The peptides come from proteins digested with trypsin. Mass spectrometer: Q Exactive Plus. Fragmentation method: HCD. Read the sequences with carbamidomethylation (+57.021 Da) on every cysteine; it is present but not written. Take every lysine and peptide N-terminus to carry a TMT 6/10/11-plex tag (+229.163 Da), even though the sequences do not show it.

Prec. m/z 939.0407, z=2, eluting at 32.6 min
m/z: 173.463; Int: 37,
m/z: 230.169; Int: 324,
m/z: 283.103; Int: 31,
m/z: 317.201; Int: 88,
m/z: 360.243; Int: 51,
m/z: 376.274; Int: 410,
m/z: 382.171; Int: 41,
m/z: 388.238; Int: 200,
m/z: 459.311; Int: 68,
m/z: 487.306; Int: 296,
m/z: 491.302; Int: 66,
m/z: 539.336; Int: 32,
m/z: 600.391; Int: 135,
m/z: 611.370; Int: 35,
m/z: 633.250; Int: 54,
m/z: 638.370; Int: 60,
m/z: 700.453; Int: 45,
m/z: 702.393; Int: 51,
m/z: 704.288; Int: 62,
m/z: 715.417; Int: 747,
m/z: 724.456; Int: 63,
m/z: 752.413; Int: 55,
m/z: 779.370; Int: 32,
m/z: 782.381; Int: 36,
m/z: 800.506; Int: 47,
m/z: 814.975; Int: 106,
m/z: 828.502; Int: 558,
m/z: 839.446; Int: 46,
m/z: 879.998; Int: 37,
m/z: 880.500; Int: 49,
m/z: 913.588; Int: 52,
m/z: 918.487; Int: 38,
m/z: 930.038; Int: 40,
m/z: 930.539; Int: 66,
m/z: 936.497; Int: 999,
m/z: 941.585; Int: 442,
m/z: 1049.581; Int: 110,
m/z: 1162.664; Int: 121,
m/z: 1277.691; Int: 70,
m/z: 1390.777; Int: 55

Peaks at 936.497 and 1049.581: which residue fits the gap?
That is a gap of 113.084, so it matches leucine or isoleucine (L/I) (residue mass 113.084).

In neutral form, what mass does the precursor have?
That works out to 1876.067 Da: (m/z − 1.00728) × 2.

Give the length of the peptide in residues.
It contains 13 residues.

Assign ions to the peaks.
- 376.274: y_1
- 491.302: y_2
- 638.370: y_3
- 752.413: y_4
- 839.446: y_5
- 936.497: y_6
- 1049.581: y_7
- 1162.664: y_8
- 1277.691: y_9
- 1390.777: y_10
- 317.201: b_1
- 388.238: b_2
- 487.306: b_3
- 600.391: b_4
- 715.417: b_5
- 828.502: b_6
- 941.585: b_7
- 918.487: y_6-H2O
- 360.243: a_2
- 459.311: a_3
- 800.506: a_6
- 913.588: a_7
- 930.038: p-H2O 2+
- 230.169: tag ion
- 930.539: p-H2O 2+ iso1

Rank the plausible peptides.
SAVLDLIPSNFDK
Confidence: confident
Other possibilities: none